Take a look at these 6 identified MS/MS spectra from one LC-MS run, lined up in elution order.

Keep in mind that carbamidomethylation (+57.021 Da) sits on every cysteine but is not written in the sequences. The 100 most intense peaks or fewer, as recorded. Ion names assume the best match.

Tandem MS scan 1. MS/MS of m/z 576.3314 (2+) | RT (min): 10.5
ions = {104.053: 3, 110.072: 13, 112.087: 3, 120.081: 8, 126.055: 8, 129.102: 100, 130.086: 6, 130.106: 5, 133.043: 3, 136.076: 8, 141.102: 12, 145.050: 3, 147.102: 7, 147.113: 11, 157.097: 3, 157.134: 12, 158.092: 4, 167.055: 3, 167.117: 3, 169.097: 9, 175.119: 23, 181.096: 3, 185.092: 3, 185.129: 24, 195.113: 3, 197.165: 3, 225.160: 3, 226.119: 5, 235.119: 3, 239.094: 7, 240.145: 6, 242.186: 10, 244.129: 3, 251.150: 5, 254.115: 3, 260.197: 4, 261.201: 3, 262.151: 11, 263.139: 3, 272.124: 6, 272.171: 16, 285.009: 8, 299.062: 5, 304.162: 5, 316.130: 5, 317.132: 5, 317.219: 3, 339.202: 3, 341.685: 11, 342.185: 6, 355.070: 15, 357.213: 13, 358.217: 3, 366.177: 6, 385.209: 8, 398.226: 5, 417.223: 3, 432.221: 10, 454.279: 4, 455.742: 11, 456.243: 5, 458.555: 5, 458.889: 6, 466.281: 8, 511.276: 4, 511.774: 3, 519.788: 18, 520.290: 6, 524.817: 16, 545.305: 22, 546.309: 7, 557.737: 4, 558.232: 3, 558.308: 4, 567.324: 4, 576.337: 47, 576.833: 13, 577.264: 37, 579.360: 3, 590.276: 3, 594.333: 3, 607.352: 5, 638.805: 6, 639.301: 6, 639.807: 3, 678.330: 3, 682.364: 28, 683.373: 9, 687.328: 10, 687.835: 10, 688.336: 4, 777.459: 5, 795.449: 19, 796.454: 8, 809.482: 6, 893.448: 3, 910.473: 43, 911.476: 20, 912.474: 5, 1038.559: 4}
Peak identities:
175.119: y1 +R
304.162: y2 +E
432.221: y3 +Q
545.305: y4 +L
682.364: y5 +H
341.685: y5^2
795.449: y6 +L
398.226: y6^2
910.473: y7 +D
455.742: y7^2
1038.559: y8 +K
519.788: y8^2
242.186: b2 +LK
357.213: b3 +D
607.352: b5 +LH
158.092: y1-NH3
893.448: y7-NH3
511.276: y8-NH3^2
225.160: b2-NH3
339.202: b3-H2O
579.360: a5
567.324: parent-H2O^2
366.177: internal-DLH
110.072: H immonium
112.087: R-NH3 immonium
342.185: y5^2+i
358.217: b3+i
456.243: y7^2+i
511.774: y8-NH3^2+i
520.290: y8^2+i
546.309: y4+i
683.373: y5+i
796.454: y6+i
911.476: y7+i
912.474: y7+2i
Interpretation: LKDLHLQER (near certain)

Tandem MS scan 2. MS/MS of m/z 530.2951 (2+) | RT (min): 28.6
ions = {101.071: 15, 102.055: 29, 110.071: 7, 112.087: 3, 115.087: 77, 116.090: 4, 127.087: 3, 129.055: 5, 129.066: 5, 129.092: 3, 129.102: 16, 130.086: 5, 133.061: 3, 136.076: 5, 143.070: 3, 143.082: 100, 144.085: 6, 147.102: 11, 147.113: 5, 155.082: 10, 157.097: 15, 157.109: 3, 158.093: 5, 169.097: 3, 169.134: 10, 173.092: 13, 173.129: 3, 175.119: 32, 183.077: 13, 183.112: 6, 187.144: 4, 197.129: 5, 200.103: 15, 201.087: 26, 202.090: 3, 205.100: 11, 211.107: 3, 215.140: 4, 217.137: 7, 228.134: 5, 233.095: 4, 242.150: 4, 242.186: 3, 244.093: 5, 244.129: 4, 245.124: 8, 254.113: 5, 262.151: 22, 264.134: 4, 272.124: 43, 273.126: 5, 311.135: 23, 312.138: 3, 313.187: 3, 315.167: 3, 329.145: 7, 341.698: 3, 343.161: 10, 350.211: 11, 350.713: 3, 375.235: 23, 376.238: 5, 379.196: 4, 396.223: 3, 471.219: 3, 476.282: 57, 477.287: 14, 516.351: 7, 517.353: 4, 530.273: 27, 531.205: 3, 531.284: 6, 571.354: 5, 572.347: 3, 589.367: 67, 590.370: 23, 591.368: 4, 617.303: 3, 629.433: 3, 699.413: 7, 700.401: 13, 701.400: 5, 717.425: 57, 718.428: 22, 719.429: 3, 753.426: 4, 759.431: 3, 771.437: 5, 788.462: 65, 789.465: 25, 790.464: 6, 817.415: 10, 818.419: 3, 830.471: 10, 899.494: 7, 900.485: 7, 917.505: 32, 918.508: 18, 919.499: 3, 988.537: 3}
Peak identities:
175.119: y1 +R
262.151: y2 +S
375.235: y3 +L
476.282: y4 +T
589.367: y5 +L
717.425: y6 +Q
788.462: y7 +A
917.505: y8 +E
988.537: y9 +A
143.082: b2 +AA
272.124: b3 +E
343.161: b4 +A
471.219: b5 +Q
157.109: y1-H2O
158.093: y1-NH3
245.124: y2-NH3
571.354: y5-H2O
699.413: y6-H2O
700.401: y6-NH3
350.211: y6-H2O^2
771.437: y7-NH3
899.494: y8-H2O
900.485: y8-NH3
254.113: b3-H2O
115.087: a2
244.129: a3
315.167: a4
173.092: internal-AE-CO
183.077: internal-AE-H2O
187.144: internal-LT-CO
197.129: internal-LT-H2O
200.103: internal-AQ
201.087: internal-AE
215.140: internal-LT
242.150: internal-QL
311.135: internal-EAQ-H2O
313.187: internal-AQL
329.145: internal-EAQ
101.071: Q immonium
102.055: E immonium
112.087: R-NH3 immonium
116.090: a2+i
144.085: b2+i
202.090: internal-AE+i
273.126: b3+i
312.138: internal-EAQ-H2O+i
350.713: y6-H2O^2+i
376.238: y3+i
477.287: y4+i
590.370: y5+i
701.400: y6-NH3+i
718.428: y6+i
719.429: y6+2i
789.465: y7+i
790.464: y7+2i
918.508: y8+i
Interpretation: AAEAQLTLSR (near certain)

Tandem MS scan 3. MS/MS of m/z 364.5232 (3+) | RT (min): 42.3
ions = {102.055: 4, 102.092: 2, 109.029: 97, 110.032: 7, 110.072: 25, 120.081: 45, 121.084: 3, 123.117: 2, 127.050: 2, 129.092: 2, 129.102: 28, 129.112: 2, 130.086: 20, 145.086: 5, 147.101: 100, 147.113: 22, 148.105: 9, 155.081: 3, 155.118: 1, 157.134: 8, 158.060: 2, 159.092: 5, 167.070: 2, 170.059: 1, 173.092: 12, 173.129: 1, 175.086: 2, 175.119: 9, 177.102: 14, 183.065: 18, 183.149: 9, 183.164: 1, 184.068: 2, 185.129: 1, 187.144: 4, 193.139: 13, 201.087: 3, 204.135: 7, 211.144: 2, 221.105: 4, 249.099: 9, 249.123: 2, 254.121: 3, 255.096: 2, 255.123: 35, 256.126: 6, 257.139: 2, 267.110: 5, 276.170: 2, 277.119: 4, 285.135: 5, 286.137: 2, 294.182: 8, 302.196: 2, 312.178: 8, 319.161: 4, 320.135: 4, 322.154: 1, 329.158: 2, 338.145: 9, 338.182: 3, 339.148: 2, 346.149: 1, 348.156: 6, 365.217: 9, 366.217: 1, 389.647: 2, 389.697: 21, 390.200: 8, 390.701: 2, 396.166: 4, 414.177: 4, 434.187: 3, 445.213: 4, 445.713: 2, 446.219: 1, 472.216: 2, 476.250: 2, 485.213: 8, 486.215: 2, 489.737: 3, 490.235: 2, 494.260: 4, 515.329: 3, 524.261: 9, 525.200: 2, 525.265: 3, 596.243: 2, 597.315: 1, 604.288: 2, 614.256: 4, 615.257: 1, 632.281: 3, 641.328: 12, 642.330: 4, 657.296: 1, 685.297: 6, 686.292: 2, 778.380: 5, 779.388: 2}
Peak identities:
147.113: y1 +K
294.182: y2 +F
494.260: y4 +EA
641.328: y5 +F
778.380: y6 +H
389.697: y6^2
489.737: y8^2 +AE
185.129: b2 +LA
129.102: y1-H2O
130.086: y1-NH3
276.170: y2-H2O
476.250: y4-H2O
445.213: y7-H2O^2
157.134: a2
320.135: internal-AEH-H2O
338.145: internal-AEH
348.156: internal-FEA
396.166: internal-EHF-H2O
414.177: internal-EHF
485.213: internal-AEHF
102.055: E immonium
110.072: H immonium
120.081: F immonium
121.084: F immonium+i
339.148: internal-AEH+i
390.200: y6^2+i
390.701: y6^2+2i
445.713: y7-H2O^2+i
446.219: y7-H2O^2+2i
486.215: internal-AEHF+i
490.235: y8^2+i
642.330: y5+i
779.388: y6+i
Interpretation: LAEHFEAFK (near certain)

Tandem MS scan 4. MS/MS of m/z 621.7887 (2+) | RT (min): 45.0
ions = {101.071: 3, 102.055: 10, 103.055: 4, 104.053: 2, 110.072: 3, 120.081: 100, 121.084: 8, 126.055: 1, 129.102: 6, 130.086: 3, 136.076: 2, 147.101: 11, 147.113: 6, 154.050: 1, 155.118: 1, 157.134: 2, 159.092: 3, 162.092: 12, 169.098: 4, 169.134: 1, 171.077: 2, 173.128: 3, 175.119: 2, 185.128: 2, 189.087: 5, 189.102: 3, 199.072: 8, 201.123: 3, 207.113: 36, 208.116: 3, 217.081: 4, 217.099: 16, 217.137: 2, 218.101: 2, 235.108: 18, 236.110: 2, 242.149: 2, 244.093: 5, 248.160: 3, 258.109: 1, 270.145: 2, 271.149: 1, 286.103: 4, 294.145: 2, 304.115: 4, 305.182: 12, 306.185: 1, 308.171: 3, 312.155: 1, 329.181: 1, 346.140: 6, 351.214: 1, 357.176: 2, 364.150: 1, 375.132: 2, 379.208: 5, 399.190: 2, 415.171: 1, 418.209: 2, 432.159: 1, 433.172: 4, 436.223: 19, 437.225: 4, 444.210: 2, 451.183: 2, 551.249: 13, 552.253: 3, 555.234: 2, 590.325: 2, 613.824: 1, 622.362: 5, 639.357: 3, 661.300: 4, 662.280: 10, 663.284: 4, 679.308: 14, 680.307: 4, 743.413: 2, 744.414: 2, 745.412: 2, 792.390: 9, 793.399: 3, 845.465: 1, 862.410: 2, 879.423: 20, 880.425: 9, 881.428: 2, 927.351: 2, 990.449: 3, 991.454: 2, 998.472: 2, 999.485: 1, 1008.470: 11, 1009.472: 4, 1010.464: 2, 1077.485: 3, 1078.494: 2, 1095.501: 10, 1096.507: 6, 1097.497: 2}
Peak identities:
147.113: y1 +K
248.160: y2 +T
305.182: y3 +G
436.223: y4 +M
551.249: y5 +D
679.308: y6 +Q
792.390: y7 +I
879.423: y8 +S
1008.470: y9 +E
1095.501: y10 +S
235.108: b2 +FS
364.150: b3 +E
451.183: b4 +S
129.102: y1-H2O
130.086: y1-NH3
418.209: y4-H2O
661.300: y6-H2O
662.280: y6-NH3
990.449: y9-H2O
1077.485: y10-H2O
217.099: b2-H2O
346.140: b3-H2O
433.172: b4-H2O
207.113: a2
173.128: internal-SI-CO
189.087: internal-SE-CO
199.072: internal-SE-H2O
201.123: internal-SI
217.081: internal-SE
242.149: internal-IQ
244.093: internal-QD
286.103: internal-SES-H2O
304.115: internal-SES
329.181: internal-SIQ
357.176: internal-IQD
375.132: internal-QDM
444.210: internal-SIQD
101.071: Q immonium
102.055: E immonium
104.053: M immonium
120.081: F immonium
121.084: F immonium+i
208.116: a2+i
218.101: b2-H2O+i
236.110: b2+i
306.185: y3+i
437.225: y4+i
552.253: y5+i
663.284: y6-NH3+i
680.307: y6+i
793.399: y7+i
880.425: y8+i
881.428: y8+2i
991.454: y9-H2O+i
1009.472: y9+i
1078.494: y10-H2O+i
1096.507: y10+i
Interpretation: FSESIQDMGTK (near certain)

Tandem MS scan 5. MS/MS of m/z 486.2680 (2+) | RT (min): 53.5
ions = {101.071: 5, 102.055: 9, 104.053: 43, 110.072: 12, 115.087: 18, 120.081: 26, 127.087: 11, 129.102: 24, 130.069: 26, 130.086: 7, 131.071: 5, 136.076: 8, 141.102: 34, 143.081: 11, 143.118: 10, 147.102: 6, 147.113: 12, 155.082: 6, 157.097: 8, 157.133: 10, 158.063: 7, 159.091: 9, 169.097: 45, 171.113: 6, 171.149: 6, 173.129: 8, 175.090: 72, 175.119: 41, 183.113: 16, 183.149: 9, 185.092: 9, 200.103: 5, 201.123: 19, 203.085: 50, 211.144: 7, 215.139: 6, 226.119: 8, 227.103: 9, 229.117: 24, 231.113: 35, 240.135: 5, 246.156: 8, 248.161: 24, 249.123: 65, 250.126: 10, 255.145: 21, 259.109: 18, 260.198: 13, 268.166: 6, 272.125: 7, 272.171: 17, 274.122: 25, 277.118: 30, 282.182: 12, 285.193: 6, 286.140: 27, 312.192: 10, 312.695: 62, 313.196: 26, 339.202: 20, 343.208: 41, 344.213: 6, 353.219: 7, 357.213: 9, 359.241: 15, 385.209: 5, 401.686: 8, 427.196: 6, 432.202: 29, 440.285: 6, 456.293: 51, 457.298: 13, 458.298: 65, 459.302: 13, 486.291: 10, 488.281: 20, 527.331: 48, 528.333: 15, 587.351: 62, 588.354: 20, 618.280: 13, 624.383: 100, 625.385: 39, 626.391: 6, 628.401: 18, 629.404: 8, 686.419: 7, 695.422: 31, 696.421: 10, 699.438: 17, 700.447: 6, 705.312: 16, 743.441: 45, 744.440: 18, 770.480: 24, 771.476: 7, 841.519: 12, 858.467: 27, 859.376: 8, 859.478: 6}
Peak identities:
175.119: y1 +R
272.171: y2 +P
343.208: y3 +A
456.293: y4 +I
527.331: y5 +A
624.383: y6 +P
312.695: y6^2
695.422: y7 +A
277.118: b2 +EF
255.145: y2-NH3
259.109: b2-H2O
427.196: b4-H2O
102.055: a1
249.123: a2
240.135: internal-APA
282.182: internal-PAI
353.219: internal-APAI
120.081: F immonium
250.126: a2+i
313.196: y6^2+i
344.213: y3+i
457.298: y4+i
528.333: y5+i
625.385: y6+i
626.391: y6+2i
696.421: y7+i
Interpretation: EFAPAIAPR (near certain)
Looks chimeric with: LDGVVEIAR/2 at m/z 486.28, with b2 229.117, y2 246.156, b3 286.140, y3 359.241, b4 385.209, y4 488.281, y5 587.351, y6 686.419, y7 743.441, y8 858.467

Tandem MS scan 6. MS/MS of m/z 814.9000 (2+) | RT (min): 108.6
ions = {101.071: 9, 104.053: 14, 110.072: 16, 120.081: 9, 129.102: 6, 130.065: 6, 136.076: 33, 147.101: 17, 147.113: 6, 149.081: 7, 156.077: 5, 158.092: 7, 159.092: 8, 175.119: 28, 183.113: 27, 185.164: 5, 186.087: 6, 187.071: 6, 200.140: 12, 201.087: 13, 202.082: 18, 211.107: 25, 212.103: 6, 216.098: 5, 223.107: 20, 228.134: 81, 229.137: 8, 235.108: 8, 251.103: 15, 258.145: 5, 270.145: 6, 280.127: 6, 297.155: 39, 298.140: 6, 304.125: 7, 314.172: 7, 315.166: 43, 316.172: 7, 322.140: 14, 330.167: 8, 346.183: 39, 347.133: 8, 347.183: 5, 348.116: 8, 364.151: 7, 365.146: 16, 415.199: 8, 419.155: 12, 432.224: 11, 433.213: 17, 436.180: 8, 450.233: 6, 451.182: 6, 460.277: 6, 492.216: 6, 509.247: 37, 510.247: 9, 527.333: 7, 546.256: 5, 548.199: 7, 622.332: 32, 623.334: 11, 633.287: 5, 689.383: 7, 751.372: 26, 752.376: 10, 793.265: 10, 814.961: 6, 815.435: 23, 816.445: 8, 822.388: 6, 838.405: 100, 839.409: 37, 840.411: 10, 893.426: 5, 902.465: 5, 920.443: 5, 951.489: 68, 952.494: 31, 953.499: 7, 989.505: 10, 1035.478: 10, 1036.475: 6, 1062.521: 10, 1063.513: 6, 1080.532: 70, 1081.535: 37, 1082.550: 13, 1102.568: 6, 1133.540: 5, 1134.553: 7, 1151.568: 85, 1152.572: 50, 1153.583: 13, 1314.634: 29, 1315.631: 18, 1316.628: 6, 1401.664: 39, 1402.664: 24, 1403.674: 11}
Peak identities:
175.119: y1 +R
346.183: y3 +GN
509.247: y4 +Y
622.332: y5 +L
751.372: y6 +E
838.405: y7 +S
951.489: y8 +L
1080.532: y9 +E
1151.568: y10 +A
1314.634: y11 +Y
1401.664: y12 +S
228.134: b2 +LN
315.166: b3 +S
158.092: y1-NH3
492.216: y4-NH3
1062.521: y9-H2O
211.107: b2-NH3
297.155: b3-H2O
298.140: b3-NH3
200.140: a2
201.087: internal-AE
202.082: internal-NS
223.107: internal-SY-CO
235.108: internal-YA
251.103: internal-SY
314.172: internal-AEL
322.140: internal-SYA
330.167: internal-ELS
347.133: internal-NSY-H2O
364.151: internal-YAE
365.146: internal-NSY
436.180: internal-NSYA
451.182: internal-SYAE
136.076: Y immonium
229.137: b2+i
316.172: b3+i
347.183: y3+i
510.247: y4+i
623.334: y5+i
752.376: y6+i
839.409: y7+i
840.411: y7+2i
952.494: y8+i
953.499: y8+2i
1081.535: y9+i
1152.572: y10+i
1153.583: y10+2i
1315.631: y11+i
1316.628: y11+2i
1402.664: y12+i
1403.674: y12+2i
Interpretation: LNSYAELSELYGNR (near certain)

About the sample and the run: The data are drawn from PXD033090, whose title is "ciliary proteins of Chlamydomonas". Sample: Chlamydomonas reinhardtii. Recorded for this sample: strain: 21gr (CC-1690, mt+); genotype: wild type; material: cilia. Cleavage enzyme: trypsin. Instrument and fragmentation method: Q Exactive HF, HCD.